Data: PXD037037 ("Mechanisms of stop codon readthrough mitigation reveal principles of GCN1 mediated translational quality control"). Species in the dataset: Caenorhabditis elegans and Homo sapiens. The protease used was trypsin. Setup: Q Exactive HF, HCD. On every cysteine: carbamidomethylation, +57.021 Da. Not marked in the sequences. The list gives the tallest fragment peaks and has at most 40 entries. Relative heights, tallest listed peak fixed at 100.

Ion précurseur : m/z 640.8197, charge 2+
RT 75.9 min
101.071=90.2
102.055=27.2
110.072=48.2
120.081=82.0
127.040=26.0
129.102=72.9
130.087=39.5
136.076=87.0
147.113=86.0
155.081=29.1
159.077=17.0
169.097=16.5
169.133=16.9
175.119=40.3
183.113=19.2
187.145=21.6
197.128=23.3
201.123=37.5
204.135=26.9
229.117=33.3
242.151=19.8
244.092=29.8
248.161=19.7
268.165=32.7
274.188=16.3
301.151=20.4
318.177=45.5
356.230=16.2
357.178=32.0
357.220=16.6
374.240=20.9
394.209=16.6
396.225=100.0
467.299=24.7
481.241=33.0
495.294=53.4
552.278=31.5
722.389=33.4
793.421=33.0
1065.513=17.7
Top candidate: LDQMAGLAYNGK - 99%
Theoretical neutral mass: 1279.6231 Da
Error: +1.4 ppm
Backbone bonds with an ion: 9 of 11
Organism: Caenorhabditis elegans
Neutral mass: 1279.625 Da
Assigned peaks: {"101.07": "imm Q", "129.10": "y1-H2O", "130.09": "y1-NH3", "136.08": "imm Y", "147.11": "y1", "201.12": "a2", "204.14": "y2", "229.12": "b2", "242.15": "int(AGL)", "301.15": "y3-NH3", "318.18": "y3", "357.18": "b3", "481.24": "y4", "552.28": "y5", "722.39": "y7", "793.42": "y8"}